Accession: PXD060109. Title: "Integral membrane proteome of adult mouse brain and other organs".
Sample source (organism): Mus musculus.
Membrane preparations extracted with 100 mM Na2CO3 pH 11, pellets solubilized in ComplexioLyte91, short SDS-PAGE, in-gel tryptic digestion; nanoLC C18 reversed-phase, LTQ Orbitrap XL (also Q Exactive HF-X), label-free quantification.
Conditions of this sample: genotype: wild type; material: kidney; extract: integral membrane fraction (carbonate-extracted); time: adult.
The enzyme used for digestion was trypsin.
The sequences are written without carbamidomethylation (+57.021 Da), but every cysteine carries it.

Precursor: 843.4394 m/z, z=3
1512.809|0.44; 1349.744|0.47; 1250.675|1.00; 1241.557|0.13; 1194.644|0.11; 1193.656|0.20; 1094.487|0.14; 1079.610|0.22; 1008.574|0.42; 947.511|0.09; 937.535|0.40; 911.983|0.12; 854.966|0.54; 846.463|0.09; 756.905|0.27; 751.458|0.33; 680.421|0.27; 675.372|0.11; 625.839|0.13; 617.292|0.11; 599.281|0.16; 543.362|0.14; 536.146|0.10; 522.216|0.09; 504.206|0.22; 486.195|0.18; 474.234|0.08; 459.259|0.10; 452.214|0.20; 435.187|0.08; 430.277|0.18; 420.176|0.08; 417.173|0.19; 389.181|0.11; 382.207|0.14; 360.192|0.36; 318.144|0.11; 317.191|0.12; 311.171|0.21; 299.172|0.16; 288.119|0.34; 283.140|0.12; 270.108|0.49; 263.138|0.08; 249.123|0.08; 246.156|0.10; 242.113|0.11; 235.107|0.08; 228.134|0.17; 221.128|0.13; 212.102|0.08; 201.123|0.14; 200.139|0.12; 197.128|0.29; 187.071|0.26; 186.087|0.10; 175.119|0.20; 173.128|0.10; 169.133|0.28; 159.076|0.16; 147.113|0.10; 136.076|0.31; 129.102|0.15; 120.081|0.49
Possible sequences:
#1 DATFSIANPVYVGNAAWAHILAAR - 99%
Elemental formula: C116H174N32O32
Calculated mass: 2527.2972 Da
Precursor error: -0.3 ppm
Explained intensity: 85%
Protein match: Hydroxy-delta-5-steroid dehydrogenase, 3 beta- and steroid delta-isomerase 9 (Hsd3b9, E9Q007)
Position in protein: 215-238
Order not shown by the fragments: D1-A2, P9-V10
Peak identities:
1512.809|0.44 y14; 1349.744|0.47 y13; 1250.675|1.00 y12; 1241.557|0.13 none; 1194.644|0.11 none; 1193.656|0.20 y11; 1094.487|0.14 none; 1079.610|0.22 y10; 1008.574|0.42 y9; 947.511|0.09 y18^2; 937.535|0.40 y8; 911.983|0.12 y17^2; 854.966|0.54 y16^2; 846.463|0.09 y16-17^2; 756.905|0.27 y14^2; 751.458|0.33 y7; 680.421|0.27 y6; 675.372|0.11 y13^2; 625.839|0.13 y12^2; 617.292|0.11 b6-18; 599.281|0.16 none; 543.362|0.14 y5; 536.146|0.10 none; 522.216|0.09 b5; 504.206|0.22 b5-18; 486.195|0.18 none; 474.234|0.08 internal NPVY; 459.259|0.10 internal PVYV; 452.214|0.20 none; 435.187|0.08 b4; 430.277|0.18 y4; 420.176|0.08 none; 417.173|0.19 b4-18; 389.181|0.11 none; 382.207|0.14 internal ANPV; 360.192|0.36 internal PVY; 318.144|0.11 none; 317.191|0.12 y3; 311.171|0.21 internal NPV; 299.172|0.16 internal IAN; 288.119|0.34 b3; 283.140|0.12 internal ANP; 270.108|0.49 b3-18; 263.138|0.08 internal VY; 249.123|0.08 internal TF; 246.156|0.10 y2; 242.113|0.11 none; 235.107|0.08 internal FS; 228.134|0.17 none; 221.128|0.13 internal TF-28; 212.102|0.08 internal NP; 201.123|0.14 internal SI; 200.139|0.12 none; 197.128|0.29 internal PV; 187.071|0.26 b2; 186.087|0.10 internal AN; 175.119|0.20 y1; 173.128|0.10 internal SI-28; 169.133|0.28 internal PV-28; 159.076|0.16 a2; 147.113|0.10 none; 136.076|0.31 immonium Y; 129.102|0.15 none; 120.081|0.49 immonium F